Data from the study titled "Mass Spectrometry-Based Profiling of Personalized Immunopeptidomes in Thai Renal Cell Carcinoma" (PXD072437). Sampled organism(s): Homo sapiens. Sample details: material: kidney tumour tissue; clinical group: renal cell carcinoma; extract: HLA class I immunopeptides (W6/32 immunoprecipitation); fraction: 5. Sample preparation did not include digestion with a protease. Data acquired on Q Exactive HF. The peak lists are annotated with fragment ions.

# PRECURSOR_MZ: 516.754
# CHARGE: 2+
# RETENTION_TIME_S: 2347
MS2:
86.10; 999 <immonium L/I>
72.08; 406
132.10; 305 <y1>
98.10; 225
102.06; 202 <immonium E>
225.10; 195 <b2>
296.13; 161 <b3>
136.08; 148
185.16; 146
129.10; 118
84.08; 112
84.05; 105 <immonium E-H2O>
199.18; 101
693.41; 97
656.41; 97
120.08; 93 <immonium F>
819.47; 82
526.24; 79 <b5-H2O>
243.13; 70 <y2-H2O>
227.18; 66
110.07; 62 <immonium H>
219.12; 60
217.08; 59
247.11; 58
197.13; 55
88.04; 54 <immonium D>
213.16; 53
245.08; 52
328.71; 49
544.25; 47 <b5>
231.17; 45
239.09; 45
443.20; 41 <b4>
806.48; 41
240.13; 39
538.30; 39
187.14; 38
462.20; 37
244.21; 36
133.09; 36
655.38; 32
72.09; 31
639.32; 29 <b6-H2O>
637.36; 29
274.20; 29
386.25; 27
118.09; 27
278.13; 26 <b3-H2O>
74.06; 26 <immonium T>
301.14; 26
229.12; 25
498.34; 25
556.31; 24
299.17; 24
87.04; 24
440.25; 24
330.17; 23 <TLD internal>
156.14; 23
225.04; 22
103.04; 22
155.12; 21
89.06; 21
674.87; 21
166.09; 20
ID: SHAFTLDEL
Match confidence: 0.98
Molecular formula: C46H69N11O16 | Theoretical neutral mass: 1031.4924 Da | Backbone bonds with an ion: 5 of 8 | Protein match: Melanotransferrin (MELTF, P08582) | Position in protein: 462-470 | Observed mass: 1031.493 Da | Order not shown by the fragments: S1-H2, L6-E8